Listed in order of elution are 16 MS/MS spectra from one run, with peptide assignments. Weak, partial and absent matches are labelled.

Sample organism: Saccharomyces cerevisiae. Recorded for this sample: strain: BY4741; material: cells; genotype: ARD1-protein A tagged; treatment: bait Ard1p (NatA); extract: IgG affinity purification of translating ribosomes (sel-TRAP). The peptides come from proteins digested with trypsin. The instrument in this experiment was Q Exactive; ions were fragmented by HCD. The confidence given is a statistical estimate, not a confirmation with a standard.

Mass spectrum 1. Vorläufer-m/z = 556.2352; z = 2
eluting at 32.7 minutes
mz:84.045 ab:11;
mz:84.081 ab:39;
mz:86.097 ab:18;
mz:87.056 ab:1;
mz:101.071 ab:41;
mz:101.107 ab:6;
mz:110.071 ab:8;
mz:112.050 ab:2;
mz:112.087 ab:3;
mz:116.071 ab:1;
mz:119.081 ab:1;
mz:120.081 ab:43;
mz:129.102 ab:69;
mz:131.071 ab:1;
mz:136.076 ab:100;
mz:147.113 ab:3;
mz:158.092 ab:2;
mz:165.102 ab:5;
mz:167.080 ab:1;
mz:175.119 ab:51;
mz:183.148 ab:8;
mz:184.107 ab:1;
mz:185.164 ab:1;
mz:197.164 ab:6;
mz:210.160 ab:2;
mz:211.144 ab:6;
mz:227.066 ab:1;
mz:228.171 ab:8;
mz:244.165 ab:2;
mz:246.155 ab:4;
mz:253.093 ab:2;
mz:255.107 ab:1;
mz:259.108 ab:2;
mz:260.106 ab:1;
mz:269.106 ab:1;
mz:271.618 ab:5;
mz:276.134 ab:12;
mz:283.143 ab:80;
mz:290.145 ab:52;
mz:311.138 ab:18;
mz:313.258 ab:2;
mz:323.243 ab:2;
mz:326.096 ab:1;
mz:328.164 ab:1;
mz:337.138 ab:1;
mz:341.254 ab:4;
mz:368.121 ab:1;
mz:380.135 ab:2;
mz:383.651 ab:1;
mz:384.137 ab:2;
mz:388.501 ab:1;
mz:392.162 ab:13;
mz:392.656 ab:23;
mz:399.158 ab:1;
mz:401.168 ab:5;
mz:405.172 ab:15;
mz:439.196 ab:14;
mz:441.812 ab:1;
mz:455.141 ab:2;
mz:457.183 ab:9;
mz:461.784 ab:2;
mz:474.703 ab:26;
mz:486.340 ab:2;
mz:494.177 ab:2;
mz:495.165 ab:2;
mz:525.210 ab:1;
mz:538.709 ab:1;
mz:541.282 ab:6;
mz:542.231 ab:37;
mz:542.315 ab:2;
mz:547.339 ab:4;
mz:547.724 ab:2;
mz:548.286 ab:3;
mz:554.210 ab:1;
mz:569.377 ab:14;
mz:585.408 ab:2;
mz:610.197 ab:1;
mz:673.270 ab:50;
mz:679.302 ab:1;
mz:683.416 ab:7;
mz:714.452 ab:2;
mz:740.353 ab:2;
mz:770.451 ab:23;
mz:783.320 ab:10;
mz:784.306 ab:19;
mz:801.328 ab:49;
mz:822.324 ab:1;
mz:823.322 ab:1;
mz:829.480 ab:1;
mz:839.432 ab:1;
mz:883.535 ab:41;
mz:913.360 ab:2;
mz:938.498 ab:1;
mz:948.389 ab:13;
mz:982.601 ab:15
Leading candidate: YFQMHDDR (99%)
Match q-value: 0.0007; Protein match: N-terminal acetyltransferase A complex subunit NAT1 (NAT1, P12945); Species: Saccharomyces cerevisiae; Neutral mass: 1110.456 Da; Termini: one end was not made by the enzyme; Order not shown by the fragments: none
What each peak is: y_1 +R at 175.119 | y_2 +D at 290.145 | y_3 +D at 405.172 | y_4 +H at 542.231 | y_4 2+ at 271.618 | y_5 +M at 673.270 | y_5 2+ at 337.138 | y_6 +Q at 801.328 | y_6 2+ at 401.168 | y_7 +F at 948.389 | y_7 2+ at 474.703 | b_2 +YF at 311.138 | b_3 +Q at 439.196 | b_6 +MHD at 822.324 | y_1-NH3 at 158.092 | y_6-H2O at 783.320 | y_6-NH3 at 784.306 | y_6-H2O 2+ at 392.162 | y_6-NH3 2+ at 392.656 | a_2 at 283.143 | parent-NH3 2+ at 547.724 | int HD at 253.093 | int QM at 260.106 | int MH at 269.106 | int FQ at 276.134 | int HDD at 368.121 | Imm-Q-NH3 at 84.045 | Imm-Q at 101.071 | Imm-H at 110.071 | Imm-R-NH3 at 112.087 | Imm-F at 120.081 | Imm-Y at 136.076 | b_6 iso1 at 823.322

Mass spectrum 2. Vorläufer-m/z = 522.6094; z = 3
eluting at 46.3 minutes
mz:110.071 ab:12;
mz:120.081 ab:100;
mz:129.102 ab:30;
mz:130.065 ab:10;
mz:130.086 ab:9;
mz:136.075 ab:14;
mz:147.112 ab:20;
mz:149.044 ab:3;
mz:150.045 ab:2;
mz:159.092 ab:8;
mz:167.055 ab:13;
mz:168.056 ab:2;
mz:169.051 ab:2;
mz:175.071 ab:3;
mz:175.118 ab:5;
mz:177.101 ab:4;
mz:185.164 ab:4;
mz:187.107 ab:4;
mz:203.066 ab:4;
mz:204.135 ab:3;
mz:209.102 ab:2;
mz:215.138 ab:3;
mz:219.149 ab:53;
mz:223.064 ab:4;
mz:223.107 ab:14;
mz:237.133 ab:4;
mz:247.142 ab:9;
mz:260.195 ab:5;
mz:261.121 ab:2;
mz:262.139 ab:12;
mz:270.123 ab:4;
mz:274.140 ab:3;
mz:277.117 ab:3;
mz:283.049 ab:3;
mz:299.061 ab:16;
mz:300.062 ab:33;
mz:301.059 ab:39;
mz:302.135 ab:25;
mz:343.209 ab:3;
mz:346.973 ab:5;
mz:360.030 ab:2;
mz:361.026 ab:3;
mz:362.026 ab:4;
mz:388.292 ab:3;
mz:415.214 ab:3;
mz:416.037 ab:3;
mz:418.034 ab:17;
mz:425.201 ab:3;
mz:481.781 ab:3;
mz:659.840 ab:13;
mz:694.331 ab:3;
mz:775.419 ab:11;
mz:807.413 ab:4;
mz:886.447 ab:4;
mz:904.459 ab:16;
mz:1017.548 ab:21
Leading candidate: FVSDVLEEEEKLK selected as M+1 (99%)
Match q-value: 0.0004; Protein match: Nonsense-mediated mRNA decay protein 2 (NMD2, P38798); Species: Saccharomyces cerevisiae; Neutral mass: 1564.806 Da (M+1 peak); Order not shown by the fragments: F1-V2, S3-V5
What each peak is: y_1 +K at 147.112 | y_2 +L at 260.195 | y_3 +K at 388.292 | y_6 +EEE at 775.419 | y_7 +E at 904.459 | y_8 +L at 1017.548 | y_11 2+ +SDV at 659.840 | b_2 +FV at 247.142 | y_1-H2O at 129.102 | y_1-NH3 at 130.086 | y_7-H2O at 886.447 | a_2 at 219.149 | int SD-CO at 175.071 | int VS at 187.107 | int SD at 203.066 | int VSD at 302.135 | Imm-F at 120.081

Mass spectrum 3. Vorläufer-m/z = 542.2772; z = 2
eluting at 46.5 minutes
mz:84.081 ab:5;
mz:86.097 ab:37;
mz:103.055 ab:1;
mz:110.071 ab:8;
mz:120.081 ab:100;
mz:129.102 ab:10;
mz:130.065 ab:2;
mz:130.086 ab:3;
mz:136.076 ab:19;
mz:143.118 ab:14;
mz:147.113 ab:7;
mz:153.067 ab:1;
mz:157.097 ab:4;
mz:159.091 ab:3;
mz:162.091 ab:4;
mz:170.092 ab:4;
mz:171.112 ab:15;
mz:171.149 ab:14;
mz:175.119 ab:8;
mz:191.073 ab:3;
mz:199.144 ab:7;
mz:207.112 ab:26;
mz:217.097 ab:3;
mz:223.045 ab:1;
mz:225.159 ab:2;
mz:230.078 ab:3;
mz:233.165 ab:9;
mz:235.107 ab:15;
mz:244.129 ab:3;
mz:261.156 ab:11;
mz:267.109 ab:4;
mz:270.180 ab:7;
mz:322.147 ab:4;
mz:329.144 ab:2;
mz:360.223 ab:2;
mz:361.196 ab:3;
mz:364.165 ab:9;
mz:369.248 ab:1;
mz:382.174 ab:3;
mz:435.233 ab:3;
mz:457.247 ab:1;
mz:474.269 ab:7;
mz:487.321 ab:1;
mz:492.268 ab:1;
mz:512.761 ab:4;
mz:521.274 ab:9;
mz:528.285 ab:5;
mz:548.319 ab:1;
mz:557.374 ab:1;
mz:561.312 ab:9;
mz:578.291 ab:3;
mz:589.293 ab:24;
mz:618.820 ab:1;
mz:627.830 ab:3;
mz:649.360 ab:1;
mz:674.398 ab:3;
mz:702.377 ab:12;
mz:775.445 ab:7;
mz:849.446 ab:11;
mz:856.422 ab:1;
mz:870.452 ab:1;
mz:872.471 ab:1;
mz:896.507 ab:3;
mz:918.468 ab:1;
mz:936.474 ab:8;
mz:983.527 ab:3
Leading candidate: FSFIN[Deamidated]NVNK (98%)
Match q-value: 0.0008; Protein match: Ubiquitin carboxyl-terminal hydrolase 3 (UBP3, Q01477); Species: Saccharomyces cerevisiae; Neutral mass: 1082.540 Da; Order not shown by the fragments: none
What each peak is: y_1 +K at 147.113 | y_2 +N at 261.156 | y_3 +V at 360.223 | y_4 +N at 474.269 | y_5 +N[Deamidated] at 589.293 | y_6 +I at 702.377 | y_7 +F at 849.446 | y_8 +S at 936.474 | b_2 +FS at 235.107 | b_3 +F at 382.174 | y_1-H2O at 129.102 | y_1-NH3 at 130.086 | y_2-NH3 at 244.129 | y_8-H2O at 918.468 | b_2-H2O at 217.097 | b_3-H2O at 364.165 | a_2 at 207.112 | int N[Deamidated]N at 230.078 | int N[Deamidated]NV at 329.144 | Imm-K-NH3 at 84.081 | Imm-L/I at 86.097 | Imm-F at 120.081

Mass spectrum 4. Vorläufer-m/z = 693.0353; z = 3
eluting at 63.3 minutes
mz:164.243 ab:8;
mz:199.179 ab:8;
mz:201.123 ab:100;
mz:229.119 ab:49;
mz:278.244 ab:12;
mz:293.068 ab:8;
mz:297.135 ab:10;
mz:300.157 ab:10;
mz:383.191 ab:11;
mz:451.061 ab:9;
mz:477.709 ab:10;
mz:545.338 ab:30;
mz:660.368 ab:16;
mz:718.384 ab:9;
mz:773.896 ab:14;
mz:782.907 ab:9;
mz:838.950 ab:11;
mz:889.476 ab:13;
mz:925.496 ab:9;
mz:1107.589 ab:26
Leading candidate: DLATLQSQIGDFKN[Deamidated]ALVSR (90%)
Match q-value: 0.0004; Protein match: N-terminal acetyltransferase A complex subunit NAT1 (NAT1, P12945); Species: Saccharomyces cerevisiae; Neutral mass: 2076.084 Da; Order not shown by the fragments: D1-L2, L5-Q6, S7-I9, G10-K13, A15-R19
What each peak is: y_5 at 545.338 | y_6 +N[Deamidated] at 660.368 | y_10 at 1107.589 | y_13 2+ +SQI at 718.384 | y_15 2+ +LQ at 838.950 | y_16 2+ +T at 889.476 | b_2 +DL at 229.119 | b_3 +A at 300.157 | y_14-NH3 2+ at 773.896 | b_4-H2O at 383.191 | a_2 at 201.123

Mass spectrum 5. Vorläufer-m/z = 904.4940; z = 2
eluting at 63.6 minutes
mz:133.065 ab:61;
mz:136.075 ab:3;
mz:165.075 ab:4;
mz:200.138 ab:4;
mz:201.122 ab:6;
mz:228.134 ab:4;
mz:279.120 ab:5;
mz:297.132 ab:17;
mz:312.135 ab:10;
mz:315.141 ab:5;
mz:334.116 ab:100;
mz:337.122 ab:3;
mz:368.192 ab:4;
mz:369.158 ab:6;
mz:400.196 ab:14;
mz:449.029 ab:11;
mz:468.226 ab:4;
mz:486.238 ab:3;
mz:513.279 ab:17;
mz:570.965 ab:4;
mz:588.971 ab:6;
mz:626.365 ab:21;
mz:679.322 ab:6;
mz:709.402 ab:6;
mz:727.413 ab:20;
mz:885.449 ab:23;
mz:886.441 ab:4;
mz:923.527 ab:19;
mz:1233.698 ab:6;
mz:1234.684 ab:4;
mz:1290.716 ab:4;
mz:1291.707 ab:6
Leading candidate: YVHLITPVPGGVGPMTVA (90%)
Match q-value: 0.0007; Protein match: C-1-tetrahydrofolate synthase, cytoplasmic (ADE3, P07245); Species: Saccharomyces cerevisiae; Neutral mass: 1806.973 Da; Termini: one end was not made by the enzyme; Order not shown by the fragments: Y1-H3, P7-V8, P9-V12, P14-A18
What each peak is: y_10 at 885.449 | b_3 +YVH at 400.196 | b_4 +L at 513.279 | b_5 +I at 626.365 | b_6 +T at 727.413 | b_8 +PV at 923.527 | b_12 at 1233.698 | b_13 +G at 1290.716 | b_6-H2O at 709.402 | int PGGVG at 368.192 | Imm-Y at 136.075

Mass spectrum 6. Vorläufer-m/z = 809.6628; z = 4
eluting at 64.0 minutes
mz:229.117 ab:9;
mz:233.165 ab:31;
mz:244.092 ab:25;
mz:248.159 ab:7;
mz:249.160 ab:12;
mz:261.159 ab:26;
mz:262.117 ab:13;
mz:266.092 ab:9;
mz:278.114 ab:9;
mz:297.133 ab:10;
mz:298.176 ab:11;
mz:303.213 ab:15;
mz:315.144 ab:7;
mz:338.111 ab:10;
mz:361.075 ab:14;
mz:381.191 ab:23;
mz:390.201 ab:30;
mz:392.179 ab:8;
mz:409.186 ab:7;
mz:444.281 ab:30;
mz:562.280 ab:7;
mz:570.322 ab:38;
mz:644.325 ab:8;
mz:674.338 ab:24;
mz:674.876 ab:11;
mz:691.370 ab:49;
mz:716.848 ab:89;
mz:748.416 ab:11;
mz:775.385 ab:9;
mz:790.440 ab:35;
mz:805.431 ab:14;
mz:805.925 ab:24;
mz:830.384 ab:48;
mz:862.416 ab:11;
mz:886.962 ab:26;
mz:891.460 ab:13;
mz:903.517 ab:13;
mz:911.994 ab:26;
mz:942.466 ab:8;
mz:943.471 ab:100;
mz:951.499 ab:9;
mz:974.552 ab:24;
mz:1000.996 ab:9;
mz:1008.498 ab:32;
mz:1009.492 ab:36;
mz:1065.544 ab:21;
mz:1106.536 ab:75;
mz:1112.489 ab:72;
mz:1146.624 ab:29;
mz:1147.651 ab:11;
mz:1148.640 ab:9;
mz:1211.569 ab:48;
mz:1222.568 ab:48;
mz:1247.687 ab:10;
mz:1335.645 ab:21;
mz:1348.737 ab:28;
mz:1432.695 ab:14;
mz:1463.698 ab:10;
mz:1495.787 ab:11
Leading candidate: KISEGEADLYLDQYNFTTTAAIVSSVDRK selected as M+1 (98%)
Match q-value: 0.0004; Protein match: LSM1-LSM7 complex subunit LSM1 (LSM1, P47017); Species: Saccharomyces cerevisiae; Neutral mass: 3234.622 Da (M+1 peak); Order not shown by the fragments: K1-E6, A7-D8, D12-Q13, T18-A20, S24-D27, R28-K29
What each peak is: y_2 +RK at 303.213 | y_6 at 691.370 | y_7 +V at 790.440 | y_8 +I at 903.517 | y_9 +A at 974.552 | y_12 +TTA at 1247.687 | y_13 +T at 1348.737 | y_13 2+ at 674.876 | y_14 +F at 1495.787 | y_14 2+ at 748.416 | y_15 2+ +N at 805.431 | y_16 2+ +Y at 886.962 | y_18 2+ +DQ at 1008.498 | b_6 at 644.325 | b_8 +AD at 830.384 | b_9 +L at 943.471 | b_10 +Y at 1106.536 | y_6-NH3 at 674.338 | y_17-NH3 2+ at 942.466 | int DLY at 392.179 | y_15 2+ iso1 at 805.925

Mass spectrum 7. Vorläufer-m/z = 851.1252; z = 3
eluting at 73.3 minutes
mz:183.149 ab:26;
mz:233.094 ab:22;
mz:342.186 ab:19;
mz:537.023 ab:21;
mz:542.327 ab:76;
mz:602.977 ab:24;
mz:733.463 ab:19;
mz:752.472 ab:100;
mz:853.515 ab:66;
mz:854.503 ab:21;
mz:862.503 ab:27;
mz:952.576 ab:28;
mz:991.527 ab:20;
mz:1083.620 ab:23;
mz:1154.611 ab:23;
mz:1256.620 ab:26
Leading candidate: LSWNNVNQVSNPLMVTPLPGLQK selected as M+2 (90%)
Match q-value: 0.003; Protein match: Protein THP3 (THP3, Q12049); Species: Saccharomyces cerevisiae; Neutral mass: 2550.354 Da (M+2 peak); Order not shown by the fragments: L1-N11, P12-L13, P17-L18, P19-K23
What each peak is: y_5 at 542.327 | y_7 +PL at 752.472 | y_8 +T at 853.515 | y_9 +V at 952.576 | y_10 +M at 1083.620 | b_11 at 1256.620 | int PLM at 342.186

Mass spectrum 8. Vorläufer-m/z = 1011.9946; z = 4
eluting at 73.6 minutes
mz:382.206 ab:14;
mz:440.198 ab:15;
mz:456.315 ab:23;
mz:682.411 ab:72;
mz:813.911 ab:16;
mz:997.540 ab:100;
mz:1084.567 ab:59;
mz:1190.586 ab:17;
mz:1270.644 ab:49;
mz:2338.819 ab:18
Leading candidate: AGPTMAMAQNPWNAVMHLGHSNGTVSLWSPSMPEPLVK selected as M+1 (50%); else AGPTMAMAQNPWNAVMHLGHSN[Deamidated]GTVSLWSPSMPEPLVK (5%)
Neutral mass: 4043.949 Da (M+1 peak)
What each peak is for the first candidate: y_4 at 456.315 | y_6 +PE at 682.411 | y_9 +PSM at 997.540 | y_10 +S at 1084.567 | y_11 +W at 1270.644 | b_5-H2O at 440.198

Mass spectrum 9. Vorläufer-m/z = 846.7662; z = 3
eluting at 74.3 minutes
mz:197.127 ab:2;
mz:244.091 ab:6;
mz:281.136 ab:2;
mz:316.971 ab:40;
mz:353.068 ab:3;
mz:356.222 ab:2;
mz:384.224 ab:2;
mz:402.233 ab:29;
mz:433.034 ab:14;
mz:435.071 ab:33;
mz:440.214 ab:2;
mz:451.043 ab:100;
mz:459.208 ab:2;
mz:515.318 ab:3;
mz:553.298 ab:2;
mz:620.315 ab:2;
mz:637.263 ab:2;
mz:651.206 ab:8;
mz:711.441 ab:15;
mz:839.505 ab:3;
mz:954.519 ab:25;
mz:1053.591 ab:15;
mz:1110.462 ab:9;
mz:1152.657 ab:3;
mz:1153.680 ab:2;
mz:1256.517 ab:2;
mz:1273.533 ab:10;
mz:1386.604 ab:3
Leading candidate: VTEEFNFDQYIVVN[Deamidated]GAPVIPSAK (90%)
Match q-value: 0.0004; Protein match: Eukaryotic translation initiation factor 3 subunit B (PRT1, P06103); Species: Saccharomyces cerevisiae; Neutral mass: 2537.277 Da; Order not shown by the fragments: V1-E4, F5-Q9, G15-A16, P17-V18, P20-K23
What each peak is: y_4 at 402.233 | y_5 +I at 515.318 | y_7 +PV at 711.441 | y_7 2+ at 356.222 | y_9 +GA at 839.505 | y_10 +N[Deamidated] at 954.519 | y_11 +V at 1053.591 | y_12 +V at 1152.657 | b_4 at 459.208 | b_9 at 1110.462 | b_10 +Y at 1273.533 | b_11 +I at 1386.604 | y_4-H2O at 384.224 | b_10-NH3 at 1256.517 | int N[Deamidated]GA at 244.091

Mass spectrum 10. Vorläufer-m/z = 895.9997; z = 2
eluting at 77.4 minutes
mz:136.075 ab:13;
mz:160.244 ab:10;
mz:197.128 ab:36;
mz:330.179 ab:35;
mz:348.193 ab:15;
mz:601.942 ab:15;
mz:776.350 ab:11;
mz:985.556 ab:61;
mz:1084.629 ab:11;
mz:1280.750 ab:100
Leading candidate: LSFYPVVPVLSLEEAK (90%)
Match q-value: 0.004; Protein match: Tricalbin-2 (TCB2, P48231); Species: Saccharomyces cerevisiae; Neutral mass: 1789.985 Da; Termini: one end was not made by the enzyme; Order not shown by the fragments: L1-F3, P5-V6, P8-K16
What each peak is: y_9 at 985.556 | y_10 +V at 1084.629 | y_12 +PV at 1280.750 | b_3 +LSF at 348.193 | b_3-H2O at 330.179 | int PV at 197.128 | Imm-Y at 136.075

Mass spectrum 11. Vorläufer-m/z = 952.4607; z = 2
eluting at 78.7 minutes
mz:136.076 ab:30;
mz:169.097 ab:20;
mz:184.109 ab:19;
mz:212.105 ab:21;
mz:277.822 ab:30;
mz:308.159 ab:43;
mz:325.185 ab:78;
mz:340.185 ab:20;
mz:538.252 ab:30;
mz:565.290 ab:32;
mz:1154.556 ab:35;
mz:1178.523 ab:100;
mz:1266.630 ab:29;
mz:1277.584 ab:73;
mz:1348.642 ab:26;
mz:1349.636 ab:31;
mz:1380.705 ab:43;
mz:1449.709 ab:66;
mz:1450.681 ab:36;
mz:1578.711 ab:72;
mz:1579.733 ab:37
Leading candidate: NPIETAVSFTYDGWFR selected as M+1 (90%)
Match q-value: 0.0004; Protein match: Long-chain-fatty-acid--CoA ligase 3 (FAA3, P39002); Species: Saccharomyces cerevisiae; Neutral mass: 1902.907 Da (M+1 peak); Order not shown by the fragments: N1-P2, E4-T5, S8-D12, G13-R16
What each peak is: y_4 at 565.290 | y_9 at 1178.523 | y_10 +V at 1277.584 | y_11 +A at 1348.642 | y_13 +ET at 1578.711 | b_2 +NP at 212.105 | b_3 +I at 325.185 | b_3-NH3 at 308.159 | b_5-NH3 at 538.252 | a_2 at 184.109 | int PIE at 340.185 | Imm-Y at 136.076 | y_11 iso1 at 1349.636

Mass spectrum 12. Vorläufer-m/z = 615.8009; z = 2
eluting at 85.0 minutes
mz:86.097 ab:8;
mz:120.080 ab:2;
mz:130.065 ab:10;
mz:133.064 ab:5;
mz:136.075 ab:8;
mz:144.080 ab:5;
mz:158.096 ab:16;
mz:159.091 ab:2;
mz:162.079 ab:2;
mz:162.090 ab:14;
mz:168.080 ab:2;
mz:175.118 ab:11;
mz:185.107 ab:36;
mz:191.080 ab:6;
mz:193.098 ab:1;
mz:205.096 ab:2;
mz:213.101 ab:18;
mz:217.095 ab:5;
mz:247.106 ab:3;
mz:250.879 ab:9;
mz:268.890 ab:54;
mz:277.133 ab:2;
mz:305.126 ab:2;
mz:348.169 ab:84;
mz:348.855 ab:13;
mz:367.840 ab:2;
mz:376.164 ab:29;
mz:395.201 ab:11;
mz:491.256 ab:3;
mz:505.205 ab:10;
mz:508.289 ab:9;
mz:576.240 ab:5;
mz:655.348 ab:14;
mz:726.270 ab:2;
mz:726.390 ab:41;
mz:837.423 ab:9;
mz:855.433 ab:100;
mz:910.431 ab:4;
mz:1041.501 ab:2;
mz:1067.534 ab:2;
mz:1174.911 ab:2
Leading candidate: [Delta:H(2)C(2)]-YWEAFLGYR (85%)
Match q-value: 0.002; Protein match: N-terminal acetyltransferase A complex subunit NAT1 (NAT1, P12945); Species: Saccharomyces cerevisiae; Neutral mass: 1229.587 Da; Order not shown by the fragments: G7-Y8
What each peak is: y_1 +R at 175.118 | y_3 +GY at 395.201 | y_4 +L at 508.289 | y_5 +F at 655.348 | y_6 +A at 726.390 | y_7 +E at 855.433 | y_8 +W at 1041.501 | b_2 +[Delta:H(2)C(2)]-YW at 376.164 | b_3 +E at 505.205 | b_4 +A at 576.240 | y_4-NH3 at 491.256 | y_7-H2O at 837.423 | a_1 at 162.090 | a_2 at 348.169 | Imm-L/I at 86.097 | Imm-F at 120.080 | Imm-Y at 136.075 | Imm-W at 159.091

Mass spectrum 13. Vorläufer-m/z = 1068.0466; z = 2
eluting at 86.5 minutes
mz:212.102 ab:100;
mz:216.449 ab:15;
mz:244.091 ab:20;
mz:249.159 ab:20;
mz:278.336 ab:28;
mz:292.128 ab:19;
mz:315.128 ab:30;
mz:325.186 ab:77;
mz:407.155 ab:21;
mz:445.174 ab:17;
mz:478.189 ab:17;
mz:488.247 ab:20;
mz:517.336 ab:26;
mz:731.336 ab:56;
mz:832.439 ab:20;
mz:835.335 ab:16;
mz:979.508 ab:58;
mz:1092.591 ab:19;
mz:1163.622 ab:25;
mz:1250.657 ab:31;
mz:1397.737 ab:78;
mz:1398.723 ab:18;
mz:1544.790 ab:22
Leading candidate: LYQDAFFSALFAEDSLVAK (90%)
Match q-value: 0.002; Protein match: N-alpha-acetyltransferase NAT5 (NAT5, Q08689); Species: Saccharomyces cerevisiae; Neutral mass: 2134.079 Da; Termini: one end was not made by the enzyme; Order not shown by the fragments: L1-A5, A12-D14, S15-K19
What each peak is: y_5 at 517.336 | y_8 +AED at 832.439 | y_9 +F at 979.508 | y_10 +L at 1092.591 | y_11 +A at 1163.622 | y_12 +S at 1250.657 | y_13 +F at 1397.737 | y_14 +F at 1544.790 | a_2 at 249.159 | int QDA at 315.128 | int YQD at 407.155 | int YQDA at 478.189

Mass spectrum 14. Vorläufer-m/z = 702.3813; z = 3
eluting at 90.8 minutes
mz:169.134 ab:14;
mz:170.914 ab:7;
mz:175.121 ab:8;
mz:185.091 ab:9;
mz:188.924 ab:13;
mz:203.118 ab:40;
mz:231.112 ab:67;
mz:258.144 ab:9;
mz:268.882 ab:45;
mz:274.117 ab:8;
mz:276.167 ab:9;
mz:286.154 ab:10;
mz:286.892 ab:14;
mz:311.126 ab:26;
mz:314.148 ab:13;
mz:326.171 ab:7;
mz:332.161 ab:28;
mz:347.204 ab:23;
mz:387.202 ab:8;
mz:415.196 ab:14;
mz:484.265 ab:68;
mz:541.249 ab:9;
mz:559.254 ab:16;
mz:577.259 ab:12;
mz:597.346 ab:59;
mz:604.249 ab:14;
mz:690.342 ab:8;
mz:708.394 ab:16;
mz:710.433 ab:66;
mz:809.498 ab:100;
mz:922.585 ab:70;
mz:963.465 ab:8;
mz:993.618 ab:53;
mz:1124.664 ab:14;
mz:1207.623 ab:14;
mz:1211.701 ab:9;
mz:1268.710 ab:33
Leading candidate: [Delta:H(2)C(2)]-FGTTSGLFGSMAIVLLHATR (90%)
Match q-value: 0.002; Protein match: N-terminal acetyltransferase A complex subunit NAT1 (NAT1, P12945); Species: Saccharomyces cerevisiae; Neutral mass: 2104.122 Da; Order not shown by the fragments: F1-G2, T4-G6
What each peak is: y_1 +R at 175.121 | y_2 +T at 276.167 | y_3 +A at 347.204 | y_4 +H at 484.265 | y_5 +L at 597.346 | y_6 +L at 710.433 | y_7 +V at 809.498 | y_8 +I at 922.585 | y_9 +A at 993.618 | y_10 +M at 1124.664 | y_11 +S at 1211.701 | y_12 +G at 1268.710 | y_13 2+ +F at 708.394 | b_2 +[Delta:H(2)C(2)]-FG at 231.112 | b_3 +T at 332.161 | b_6 +TSG at 577.259 | b_7 +L at 690.342 | b_3-H2O at 314.148 | b_4-H2O at 415.196 | b_6-H2O at 559.254 | b_10-H2O at 963.465 | a_2 at 203.118 | int SGL at 258.144

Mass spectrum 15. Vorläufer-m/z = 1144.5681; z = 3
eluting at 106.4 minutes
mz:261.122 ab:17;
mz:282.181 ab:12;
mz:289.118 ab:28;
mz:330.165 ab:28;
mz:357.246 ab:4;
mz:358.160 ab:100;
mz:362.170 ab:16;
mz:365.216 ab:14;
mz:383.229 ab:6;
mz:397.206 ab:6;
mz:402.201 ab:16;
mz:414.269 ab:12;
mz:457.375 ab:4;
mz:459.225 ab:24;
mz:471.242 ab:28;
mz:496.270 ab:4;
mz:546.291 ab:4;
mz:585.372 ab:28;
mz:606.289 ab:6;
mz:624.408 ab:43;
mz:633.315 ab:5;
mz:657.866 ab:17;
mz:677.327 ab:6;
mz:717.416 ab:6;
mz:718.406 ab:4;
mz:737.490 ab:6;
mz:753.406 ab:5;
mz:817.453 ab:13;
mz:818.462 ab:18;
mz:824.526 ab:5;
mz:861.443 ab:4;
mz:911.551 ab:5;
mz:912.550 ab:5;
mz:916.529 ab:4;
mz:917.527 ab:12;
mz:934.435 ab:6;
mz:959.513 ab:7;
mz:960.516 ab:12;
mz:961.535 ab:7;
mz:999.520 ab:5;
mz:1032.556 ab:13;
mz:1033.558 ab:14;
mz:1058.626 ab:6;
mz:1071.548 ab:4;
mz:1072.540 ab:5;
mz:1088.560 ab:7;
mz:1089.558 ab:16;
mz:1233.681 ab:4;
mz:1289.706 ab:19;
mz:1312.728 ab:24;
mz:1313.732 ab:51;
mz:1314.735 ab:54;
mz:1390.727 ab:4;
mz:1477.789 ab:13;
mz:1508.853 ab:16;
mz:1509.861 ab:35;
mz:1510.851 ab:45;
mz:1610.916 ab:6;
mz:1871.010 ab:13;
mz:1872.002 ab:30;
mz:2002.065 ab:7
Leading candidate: [Delta:H(2)C(2)]-DFIGFAQETSDGLSEFAISTGSSFSSLPLGPIK (40%)
Neutral mass: 3430.682 Da
What each peak is: y_3 +PIK at 357.246 | y_4 +G at 414.269 | y_6 +PL at 624.408 | y_7 +L at 737.490 | y_8 +S at 824.526 | y_9 +S at 911.551 | y_10 +F at 1058.626 | y_13 +GSS at 1289.706 | y_15 +ST at 1477.789 | b_2 +[Delta:H(2)C(2)]-DF at 289.118 | b_3 +I at 402.201 | b_4 +G at 459.225 | b_5 +F at 606.289 | b_6 +A at 677.327 | b_8 +QE at 934.435 | y_19-H2O 2+ at 960.516 | y_22-NH3 2+ at 1089.558 | a_2 at 261.122 | int LSE at 330.165 | int PLGP at 365.216 | y_9 iso1 at 912.550

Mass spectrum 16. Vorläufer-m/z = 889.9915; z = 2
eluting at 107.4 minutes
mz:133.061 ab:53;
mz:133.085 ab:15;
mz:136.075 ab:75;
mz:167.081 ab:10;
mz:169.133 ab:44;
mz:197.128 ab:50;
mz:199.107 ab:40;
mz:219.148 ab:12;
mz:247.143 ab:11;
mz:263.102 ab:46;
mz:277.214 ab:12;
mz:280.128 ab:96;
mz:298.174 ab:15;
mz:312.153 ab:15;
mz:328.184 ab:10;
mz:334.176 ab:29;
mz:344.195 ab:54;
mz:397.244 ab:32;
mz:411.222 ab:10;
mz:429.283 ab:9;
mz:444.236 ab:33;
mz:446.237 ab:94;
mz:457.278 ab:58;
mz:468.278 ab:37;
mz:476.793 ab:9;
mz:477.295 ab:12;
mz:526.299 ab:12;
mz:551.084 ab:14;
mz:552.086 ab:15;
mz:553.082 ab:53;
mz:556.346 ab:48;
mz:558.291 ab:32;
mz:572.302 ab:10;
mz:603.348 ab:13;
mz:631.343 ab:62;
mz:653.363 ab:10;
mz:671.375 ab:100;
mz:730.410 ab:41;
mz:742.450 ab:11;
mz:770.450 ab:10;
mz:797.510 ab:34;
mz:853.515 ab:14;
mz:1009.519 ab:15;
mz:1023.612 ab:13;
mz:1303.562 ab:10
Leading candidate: DVPVFLVPSLVAYVFN (90%)
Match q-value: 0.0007; Protein match: Clustered mitochondria protein 1 (CLU1, Q03690); Species: Saccharomyces cerevisiae; Neutral mass: 1777.968 Da; Termini: one end was not made by the enzyme; Order not shown by the fragments: D1-P3, V7-V14
What each peak is: y_1 +N at 133.061 | y_2 +F at 280.128 | b_3 +DVP at 312.153 | b_4 +V at 411.222 | b_5 +F at 558.291 | b_6 +L at 671.375 | y_2-NH3 at 263.102 | b_6-H2O at 653.363 | int PSL at 298.174 | int VAY at 334.176 | int PVF at 344.195 | int LVPS at 397.244 | int PVFL at 457.278 | int PSLVA at 468.278 | int PVFLV at 556.346 | int PSLVAY at 631.343 | Imm-Y at 136.075